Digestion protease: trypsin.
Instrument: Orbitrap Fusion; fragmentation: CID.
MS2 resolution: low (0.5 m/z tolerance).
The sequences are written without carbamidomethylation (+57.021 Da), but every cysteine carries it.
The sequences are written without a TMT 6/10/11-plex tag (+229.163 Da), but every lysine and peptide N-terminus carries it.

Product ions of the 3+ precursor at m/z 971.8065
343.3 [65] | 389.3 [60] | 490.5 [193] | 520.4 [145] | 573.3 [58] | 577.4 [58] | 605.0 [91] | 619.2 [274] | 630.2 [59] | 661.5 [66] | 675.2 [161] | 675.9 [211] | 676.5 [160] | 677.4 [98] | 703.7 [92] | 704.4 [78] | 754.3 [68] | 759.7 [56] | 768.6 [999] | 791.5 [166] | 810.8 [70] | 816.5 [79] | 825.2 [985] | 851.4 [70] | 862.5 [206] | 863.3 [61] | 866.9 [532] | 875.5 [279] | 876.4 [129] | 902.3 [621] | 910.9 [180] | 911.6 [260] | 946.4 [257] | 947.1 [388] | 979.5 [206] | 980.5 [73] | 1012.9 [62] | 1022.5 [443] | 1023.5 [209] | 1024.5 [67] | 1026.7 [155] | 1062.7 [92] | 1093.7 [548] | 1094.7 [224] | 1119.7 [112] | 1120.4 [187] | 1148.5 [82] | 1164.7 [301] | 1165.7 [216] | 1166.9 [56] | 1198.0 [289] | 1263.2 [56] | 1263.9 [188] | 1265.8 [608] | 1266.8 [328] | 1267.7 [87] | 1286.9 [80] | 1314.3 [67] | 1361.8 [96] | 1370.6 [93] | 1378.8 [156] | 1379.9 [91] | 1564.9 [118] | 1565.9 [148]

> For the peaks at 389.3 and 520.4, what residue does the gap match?
Between the peaks lies a gap of 131.1, matching methionine (M), for which the residue mass is 131.0.

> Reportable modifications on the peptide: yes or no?
Nope.

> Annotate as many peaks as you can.
389.3 = y3 +TIR; 520.4 = y4 +M; 676.5 = y6 +GV; 791.5 = y7 +D; 862.5 = y8 +A; 1022.5 = y9 +C; 1093.7 = y10 +A; 1164.7 = y11 +A; 1265.8 = y12 +T; 1378.8 = y13 +I; 754.3 = y14(2+) +E; 1564.9 = y15 +G; 343.3 = b1 +L; 577.4 = b3 +PH; 851.4 = b5 +NC; 979.5 = b6 +Q; 490.5 = b6(2+); 675.2 = b9(2+) +PCL; 703.7 = b10(2+) +G; 768.6 = b11(2+) +E; 825.2 = b12(2+) +I; 875.5 = b13(2+) +T; 946.4 = b15(2+) +AA; 1026.7 = b16(2+) +C; 1119.7 = b18(2+) +AD; 1198.0 = b20(2+) +GV; 1263.2 = b21(2+) +M; 1370.6 = b23(2+) +TI; 619.2 = y5 or b8(2+); 866.9 = b13-H2O(2+) or b13-NH3(2+); 902.3 = b14-H2O(2+) or b14-NH3(2+); 863.3 = y8 13C; 980.5 = b6 13C; 1023.5 = y9 13C; 1094.7 = y10 13C; 1165.7 = y11 13C; 1266.8 = y12 13C; 1379.9 = y13 13C

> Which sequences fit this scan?
1) LPHNCQPCLGEITAACADGVMTIR (firm, 99%)

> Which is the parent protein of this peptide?
SHSP domain-containing protein (PAPYR_8866, A0ABQ8U9Q4), residues 255 to 278.

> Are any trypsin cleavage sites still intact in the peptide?
None present.

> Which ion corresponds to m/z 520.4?
m/z 520.4 corresponds to y4, i.e. the last 4 residues (MTIR), charge 1+.

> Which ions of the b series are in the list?
b1, b3, b5, b6, b9, b10, b11, b12, b13, b15, b16, b18, b20, b21 and b23.